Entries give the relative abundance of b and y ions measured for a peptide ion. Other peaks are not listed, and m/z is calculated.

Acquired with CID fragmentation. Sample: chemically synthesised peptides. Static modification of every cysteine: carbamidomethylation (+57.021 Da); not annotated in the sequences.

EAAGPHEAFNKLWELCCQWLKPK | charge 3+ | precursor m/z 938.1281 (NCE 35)
910.405 -> I=1000 b9
1221.062 -> I=457 b20 2+
1285.109 -> I=417 b21 2+
1119.544 -> I=288 y8
1125.564 -> I=245 y17 2+
1061.042 -> I=243 y16 2+
1164.520 -> I=220 b19 2+
1232.628 -> I=209 y9
1024.448 -> I=198 b10
774.379 -> I=173 y11 2+
1361.670 -> I=159 y10
1025.524 -> I=144 y15 2+
1547.750 -> I=135 y11
830.921 -> I=127 y12 2+
927.436 -> I=127 b16 2+
372.261 -> I=122 y3
1271.130 -> I=118 y20 2+
959.513 -> I=117 y7
1007.451 -> I=109 b17 2+
726.357 -> I=109 b13 2+
1071.480 -> I=104 b18 2+
799.482 -> I=101 y6
671.424 -> I=97 y5
763.337 -> I=94 b8
692.300 -> I=87 b7
1242.619 -> I=83 y19 2+
485.345 -> I=71 y4
1194.093 -> I=70 y18 2+
1152.543 -> I=64 b11
790.878 -> I=62 b14 2+
616.818 -> I=57 y9 2+
681.339 -> I=56 y10 2+
633.317 -> I=51 b12 2+
1306.649 -> I=50 y21 2+
1451.707 -> I=43 b13
1693.833 -> I=35 b15
563.257 -> I=34 b6
560.276 -> I=28 y8 2+
1580.749 -> I=25 b14
480.260 -> I=23 y7 2+
951.990 -> I=20 y14 2+
1660.834 -> I=20 y12
512.728 -> I=14 b10 2+
1265.627 -> I=12 b12
1333.636 -> I=12 b22 2+
1853.864 -> I=11 b16
336.216 -> I=10 y5 2+
426.198 -> I=8 b5
400.245 -> I=6 y6 2+
382.172 -> I=6 b8 2+
329.146 -> I=5 b4
576.775 -> I=3 b11 2+
282.132 -> I=2 b6 2+
272.124 -> I=2 b3
1902.972 -> I=2 y14
346.654 -> I=2 b7 2+

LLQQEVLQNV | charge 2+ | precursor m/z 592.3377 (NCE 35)
711.404 -> I=1000 b6
473.272 -> I=979 y4
952.546 -> I=243 b8
824.488 -> I=218 b7
572.340 -> I=166 y5
612.335 -> I=166 b5
360.188 -> I=137 y3
232.129 -> I=120 y2
483.293 -> I=89 b4
1066.589 -> I=54 b9
701.383 -> I=52 y6
829.441 -> I=41 y7
355.234 -> I=28 b3
957.500 -> I=17 y8
227.175 -> I=11 b2

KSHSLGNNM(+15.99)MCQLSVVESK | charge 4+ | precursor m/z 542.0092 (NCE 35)
648.356 -> I=1000 y6
506.560 -> I=906 b13 3+
702.794 -> I=846 b12 2+
468.865 -> I=452 b12 3+
462.256 -> I=414 y4
535.571 -> I=280 b14 3+
561.324 -> I=239 y5
759.337 -> I=225 b13 2+
493.230 -> I=194 b9 2+
638.765 -> I=194 b11 2+
234.145 -> I=190 y2
761.440 -> I=172 y7
558.750 -> I=167 b10 2+
525.268 -> I=122 y9 2+
644.631 -> I=111 b17 3+
601.616 -> I=97 b16 3+
802.853 -> I=86 b14 2+
324.682 -> I=80 y6 2+
363.187 -> I=70 y3
568.594 -> I=67 b15 3+
426.179 -> I=66 b11 3+
381.224 -> I=65 y7 2+
650.634 -> I=65 y17 3+
281.166 -> I=64 y5 2+
553.309 -> I=62 b5
889.499 -> I=56 y8
445.253 -> I=34 y8 2+
440.225 -> I=29 b4
673.641 -> I=29 b18 3+
231.632 -> I=26 y4 2+
679.645 -> I=25 y18 3+
329.156 -> I=25 b9 3+
664.306 -> I=23 y11 2+
721.328 -> I=21 y12 2+
362.690 -> I=21 b7 2+
216.134 -> I=19 b2
353.193 -> I=13 b3
185.108 -> I=11 b5 3+
182.097 -> I=10 y3 2+
1049.530 -> I=10 y9
277.158 -> I=10 b5 2+
778.349 -> I=7 y13 2+
280.144 -> I=6 b8 3+
242.129 -> I=6 b7 3+
985.452 -> I=6 b9
838.417 -> I=4 b8
966.442 -> I=3 b17 2+
220.616 -> I=2 b4 2+
1018.964 -> I=2 y18 2+
724.374 -> I=2 b7
305.669 -> I=1 b6 2+
1116.492 -> I=1 b10

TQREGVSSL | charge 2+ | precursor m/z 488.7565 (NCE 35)
671.347 -> I=1000 b6
758.379 -> I=498 b7
405.234 -> I=496 y4
747.400 -> I=417 y7
423.209 -> I=410 b8 2+
306.166 -> I=293 y3
219.134 -> I=291 y2
462.256 -> I=173 y5
386.215 -> I=154 b3
230.114 -> I=140 b2
845.411 -> I=137 b8
515.257 -> I=95 b4
591.298 -> I=82 y6
572.279 -> I=69 b5
379.693 -> I=37 b7 2+
438.233 -> I=34 y8 2+
336.177 -> I=20 b6 2+
374.203 -> I=19 y7 2+
286.643 -> I=13 b5 2+
875.458 -> I=8 y8
258.132 -> I=8 b4 2+

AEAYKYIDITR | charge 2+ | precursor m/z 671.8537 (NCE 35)
780.425 -> I=1000 y6
571.814 -> I=467 y9 2+
908.520 -> I=375 y7
389.251 -> I=344 y3
617.362 -> I=305 y5
1067.541 -> I=289 b9
954.457 -> I=252 b8
272.124 -> I=182 b3
504.278 -> I=168 y4
536.295 -> I=163 y8 2+
726.346 -> I=114 b6
454.764 -> I=109 y7 2+
1071.583 -> I=98 y8
435.187 -> I=88 b4
636.335 -> I=87 y10 2+
839.430 -> I=81 b7
201.087 -> I=81 b2
276.167 -> I=71 y2
1142.620 -> I=59 y9
563.282 -> I=57 b5
1168.589 -> I=43 b10
534.274 -> I=32 b9 2+
584.798 -> I=17 b10 2+
282.145 -> I=4 b5 2+
420.219 -> I=3 b7 2+
309.184 -> I=2 y5 2+
1271.663 -> I=1 y10

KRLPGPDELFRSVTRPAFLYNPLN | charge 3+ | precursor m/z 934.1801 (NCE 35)
764.441 -> I=1000 b7
1019.049 -> I=667 y17 2+
876.997 -> I=325 b15 2+
893.484 -> I=278 b8
1202.126 -> I=271 y21 2+
1258.668 -> I=231 y22 2+
954.528 -> I=190 y16 2+
1229.671 -> I=161 b21 2+
655.372 -> I=132 b11 2+
1172.650 -> I=95 b20 2+
1153.600 -> I=78 y20 2+
1153.636 -> I=78 b10
398.287 -> I=59 b3
285.203 -> I=59 b2
897.986 -> I=58 y15 2+
1048.546 -> I=54 y9
748.423 -> I=53 b13 2+
925.523 -> I=52 b16 2+
1204.647 -> I=36 y10
1034.576 -> I=35 b18 2+
343.198 -> I=33 y3
1491.795 -> I=31 y13
961.042 -> I=30 b17 2+
698.888 -> I=28 b12 2+
1305.695 -> I=21 y11
577.322 -> I=20 b10 2+
746.401 -> I=19 y13 2+
1006.568 -> I=19 b9
1076.563 -> I=19 y18 2+
733.388 -> I=19 y6
649.414 -> I=18 b6
1334.740 -> I=17 b23 2+
382.724 -> I=16 b7 2+
552.362 -> I=16 b5
503.788 -> I=15 b9 2+
1336.719 -> I=15 y23 2+
325.211 -> I=14 b6 2+
457.241 -> I=13 y4
951.493 -> I=12 y8
1404.763 -> I=12 y12
653.351 -> I=10 y11 2+
495.340 -> I=10 b4
620.304 -> I=9 y5
1309.738 -> I=8 b11
602.827 -> I=6 y10 2+
1495.838 -> I=4 b13
1396.770 -> I=4 b12
1794.965 -> I=2 y15
1596.886 -> I=2 b14
1647.897 -> I=1 y14

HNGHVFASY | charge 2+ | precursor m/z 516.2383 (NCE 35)
425.701 -> I=1000 b8 2+
382.185 -> I=667 b7 2+
545.258 -> I=421 b5
346.667 -> I=397 b6 2+
763.363 -> I=386 b7
269.113 -> I=346 y2
692.326 -> I=340 b6
446.189 -> I=174 b4
182.081 -> I=135 y1
487.219 -> I=129 y4
273.133 -> I=112 b5 2+
850.395 -> I=76 b8
340.150 -> I=74 y3
894.410 -> I=56 y8
252.109 -> I=46 b2
780.367 -> I=42 y7
586.287 -> I=36 y5
309.131 -> I=11 b3
390.687 -> I=7 y7 2+
723.346 -> I=6 y6
447.709 -> I=2 y8 2+
362.177 -> I=2 y6 2+

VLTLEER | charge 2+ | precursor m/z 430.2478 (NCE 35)
647.336 -> I=1000 y5
213.160 -> I=334 b2
546.288 -> I=95 y4
314.207 -> I=81 b3
304.162 -> I=50 y2
760.420 -> I=36 y6
324.172 -> I=29 y5 2+
175.119 -> I=23 y1
556.334 -> I=18 b5
685.377 -> I=10 b6
380.714 -> I=6 y6 2+